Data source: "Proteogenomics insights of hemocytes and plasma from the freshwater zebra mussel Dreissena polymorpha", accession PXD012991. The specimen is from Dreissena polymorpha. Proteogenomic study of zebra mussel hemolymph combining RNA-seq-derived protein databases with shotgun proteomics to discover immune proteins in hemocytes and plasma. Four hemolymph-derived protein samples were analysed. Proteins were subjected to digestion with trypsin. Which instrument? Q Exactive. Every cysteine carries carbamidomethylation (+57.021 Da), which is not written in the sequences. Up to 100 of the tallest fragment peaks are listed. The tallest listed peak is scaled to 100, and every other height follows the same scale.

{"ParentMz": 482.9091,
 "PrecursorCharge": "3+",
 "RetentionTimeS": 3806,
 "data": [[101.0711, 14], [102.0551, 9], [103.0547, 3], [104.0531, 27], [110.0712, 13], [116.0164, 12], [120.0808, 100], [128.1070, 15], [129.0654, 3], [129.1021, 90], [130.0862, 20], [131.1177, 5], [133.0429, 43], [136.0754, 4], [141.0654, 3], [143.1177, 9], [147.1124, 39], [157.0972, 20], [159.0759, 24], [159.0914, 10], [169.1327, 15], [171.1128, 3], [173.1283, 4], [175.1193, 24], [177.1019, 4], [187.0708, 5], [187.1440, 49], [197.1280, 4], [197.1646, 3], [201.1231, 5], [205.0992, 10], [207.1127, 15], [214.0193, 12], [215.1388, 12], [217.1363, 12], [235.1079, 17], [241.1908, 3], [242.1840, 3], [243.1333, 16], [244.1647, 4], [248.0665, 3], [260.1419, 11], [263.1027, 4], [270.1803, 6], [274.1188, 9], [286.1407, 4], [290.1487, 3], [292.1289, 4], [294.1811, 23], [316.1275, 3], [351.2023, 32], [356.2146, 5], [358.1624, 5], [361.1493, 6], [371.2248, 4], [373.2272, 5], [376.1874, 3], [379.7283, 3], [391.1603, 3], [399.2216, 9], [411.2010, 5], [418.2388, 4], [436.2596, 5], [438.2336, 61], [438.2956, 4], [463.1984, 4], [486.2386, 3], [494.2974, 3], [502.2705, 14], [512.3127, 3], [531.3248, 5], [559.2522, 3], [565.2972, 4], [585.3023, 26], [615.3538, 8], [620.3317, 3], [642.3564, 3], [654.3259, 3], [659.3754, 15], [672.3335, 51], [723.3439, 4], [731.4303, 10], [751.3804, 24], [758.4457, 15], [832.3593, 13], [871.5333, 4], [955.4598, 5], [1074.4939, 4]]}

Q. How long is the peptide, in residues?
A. 12 amino acid residues.

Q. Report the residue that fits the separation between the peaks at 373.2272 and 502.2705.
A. A residue mass of 129.0426, that of glutamate (E), matches the observed gap of 129.0433.

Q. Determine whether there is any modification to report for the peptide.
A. Negative.

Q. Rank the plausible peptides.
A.
1. MKIELCSFSGFK (very strong, 99%)

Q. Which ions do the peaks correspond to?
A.
ion	m/z
y1	147.11
y2	294.18
y3	351.20
y4	438.23
y5	585.30
y6	672.33
y7	832.36
y9	1074.49
b2	260.14
b3	373.23
b4	502.27
b5	615.35
y1-H2O	129.10
y1-NH3	130.09
y6-H2O	654.33
int. FSG-H2O	274.12
int. FSG	292.13
int. IEL	356.21
imm(E)	102.06
imm(M)	104.05
imm(F)	120.08
imm(C(cam))	133.04
Probable second peptide in the scan: DAQDFLVQLKDR, charge 3, m/z 483.26; its peaks: y1 175.12, b2 187.07, y3 418.24, y4 531.32, y6 758.45, y7 871.53